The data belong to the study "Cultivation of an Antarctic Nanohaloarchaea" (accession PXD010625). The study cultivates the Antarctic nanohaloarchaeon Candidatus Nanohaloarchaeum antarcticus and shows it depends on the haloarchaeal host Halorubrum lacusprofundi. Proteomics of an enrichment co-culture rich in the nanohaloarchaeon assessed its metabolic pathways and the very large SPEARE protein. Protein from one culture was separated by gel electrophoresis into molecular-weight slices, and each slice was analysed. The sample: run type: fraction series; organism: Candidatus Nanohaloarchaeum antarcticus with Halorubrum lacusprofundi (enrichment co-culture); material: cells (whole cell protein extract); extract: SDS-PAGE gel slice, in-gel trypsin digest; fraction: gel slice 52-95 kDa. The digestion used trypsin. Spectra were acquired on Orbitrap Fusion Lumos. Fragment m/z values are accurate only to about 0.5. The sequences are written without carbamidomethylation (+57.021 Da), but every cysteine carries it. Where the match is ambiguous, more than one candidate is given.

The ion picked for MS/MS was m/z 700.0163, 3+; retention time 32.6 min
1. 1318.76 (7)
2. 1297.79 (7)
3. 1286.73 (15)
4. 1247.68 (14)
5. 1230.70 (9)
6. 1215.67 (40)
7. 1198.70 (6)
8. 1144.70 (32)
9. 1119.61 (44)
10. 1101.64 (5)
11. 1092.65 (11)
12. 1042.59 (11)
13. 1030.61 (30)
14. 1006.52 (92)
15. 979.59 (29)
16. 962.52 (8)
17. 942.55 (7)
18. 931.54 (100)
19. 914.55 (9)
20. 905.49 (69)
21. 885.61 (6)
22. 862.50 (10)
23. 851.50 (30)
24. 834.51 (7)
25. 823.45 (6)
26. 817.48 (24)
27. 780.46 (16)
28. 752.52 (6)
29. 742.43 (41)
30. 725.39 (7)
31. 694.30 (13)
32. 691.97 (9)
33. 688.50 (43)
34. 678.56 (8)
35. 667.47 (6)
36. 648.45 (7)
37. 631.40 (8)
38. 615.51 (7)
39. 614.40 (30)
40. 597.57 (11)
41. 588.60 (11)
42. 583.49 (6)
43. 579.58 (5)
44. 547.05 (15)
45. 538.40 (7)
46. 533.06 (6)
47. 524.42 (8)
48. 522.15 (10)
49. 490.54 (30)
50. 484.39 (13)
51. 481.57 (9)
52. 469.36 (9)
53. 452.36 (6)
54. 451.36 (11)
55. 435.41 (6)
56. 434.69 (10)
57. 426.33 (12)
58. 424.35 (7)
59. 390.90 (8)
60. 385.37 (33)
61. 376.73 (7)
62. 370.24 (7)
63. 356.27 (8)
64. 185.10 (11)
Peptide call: KEHSQGLAQLTYQYFER, very strong
PTMs: none
Share of listed intensity explained: 49%
Bonds covered: 9 of 16
Stretches of unproven order: K1-G6, F15-R17
Peak annotations:
1. 1318.76 (7) y10
2. 1297.79 (7) ?
3. 1286.73 (15) ?
4. 1247.68 (14) y9
5. 1230.70 (9) ?
6. 1215.67 (40) ?
7. 1198.70 (6) ?
8. 1144.70 (32) ?
9. 1119.61 (44) y8
10. 1101.64 (5) y8-H2O
11. 1092.65 (11) b10
12. 1042.59 (11) ?
13. 1030.61 (30) ?
14. 1006.52 (92) y7
15. 979.59 (29) b9
16. 962.52 (8) ?
17. 942.55 (7) ?
18. 931.54 (100) ?
19. 914.55 (9) ?
20. 905.49 (69) y6
21. 885.61 (6) ?
22. 862.50 (10) ?
23. 851.50 (30) b8
24. 834.51 (7) b8-NH3
25. 823.45 (6) ?
26. 817.48 (24) ?
27. 780.46 (16) b7
28. 752.52 (6) a7
29. 742.43 (41) y5
30. 725.39 (7) y5-NH3
31. 694.30 (13) parent-H2O^3
32. 691.97 (9) ?
33. 688.50 (43) ?
34. 678.56 (8) ?
35. 667.47 (6) b6
36. 648.45 (7) ?
37. 631.40 (8) ?
38. 615.51 (7) ?
39. 614.40 (30) y4
40. 597.57 (11) b11^2
41. 588.60 (11) b11-H2O^2
42. 583.49 (6) ?
43. 579.58 (5) ?
44. 547.05 (15) b10^2
45. 538.40 (7) ?
46. 533.06 (6) ?
47. 524.42 (8) ?
48. 522.15 (10) ?
49. 490.54 (30) b9^2
50. 484.39 (13) ?
51. 481.57 (9) b9-H2O^2
52. 469.36 (9) ?
53. 452.36 (6) ?
54. 451.36 (11) y3
55. 435.41 (6) ?
56. 434.69 (10) ?
57. 426.33 (12) b8^2
58. 424.35 (7) ?
59. 390.90 (8) b7^2
60. 385.37 (33) ?
61. 376.73 (7) ?
62. 370.24 (7) ?
63. 356.27 (8) ?
64. 185.10 (11) ?